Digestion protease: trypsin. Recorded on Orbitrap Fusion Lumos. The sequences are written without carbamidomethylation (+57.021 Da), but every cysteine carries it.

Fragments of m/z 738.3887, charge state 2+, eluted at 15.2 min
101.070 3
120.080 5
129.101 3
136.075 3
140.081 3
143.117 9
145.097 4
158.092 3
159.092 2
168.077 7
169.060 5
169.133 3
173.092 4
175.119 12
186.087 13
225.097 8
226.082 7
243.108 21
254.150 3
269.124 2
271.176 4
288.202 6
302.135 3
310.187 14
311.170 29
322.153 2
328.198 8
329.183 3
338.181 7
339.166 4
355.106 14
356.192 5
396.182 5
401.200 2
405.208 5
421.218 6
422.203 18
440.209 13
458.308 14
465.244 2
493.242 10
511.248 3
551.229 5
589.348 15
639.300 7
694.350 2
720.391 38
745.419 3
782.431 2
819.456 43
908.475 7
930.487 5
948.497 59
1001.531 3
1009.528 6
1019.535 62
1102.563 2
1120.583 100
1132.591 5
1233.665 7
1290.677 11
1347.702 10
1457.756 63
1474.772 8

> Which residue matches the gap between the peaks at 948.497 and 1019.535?
Peak-to-peak difference 71.038; matches alanine (A), residue mass 71.037.

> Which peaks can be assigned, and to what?
175.119 y(1), 288.202 y(2), 458.308 y(4), 589.348 y(5), 720.391 y(6), 819.456 y(7), 948.497 y(8), 1019.535 y(9), 1120.583 y(10), 1233.665 y(11), 1290.677 y(12), 1347.702 y(13), 186.087 b(2), 243.108 b(3), 356.192 b(4), 271.176 y(2)-NH3, 930.487 y(8)-H2O, 1001.531 y(9)-H2O, 1102.563 y(10)-H2O, 168.077 b(2)-H2O, 169.060 b(2)-NH3, 225.097 b(3)-H2O, 226.082 b(3)-NH3, 338.181 b(4)-H2O, 339.166 b(4)-NH3, 440.209 b(5)-NH3, 511.248 b(6)-NH3, 101.070 a(1), 158.092 a(2), 328.198 a(4), 145.097 internal TA-CO, 173.092 internal TA, 302.135 internal TAE, 329.183 internal GGIT, 401.200 internal TAEV

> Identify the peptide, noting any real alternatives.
{"QGGITAEVMMGILR": "very strong, 99%"}

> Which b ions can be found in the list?
b2, b3 and b4.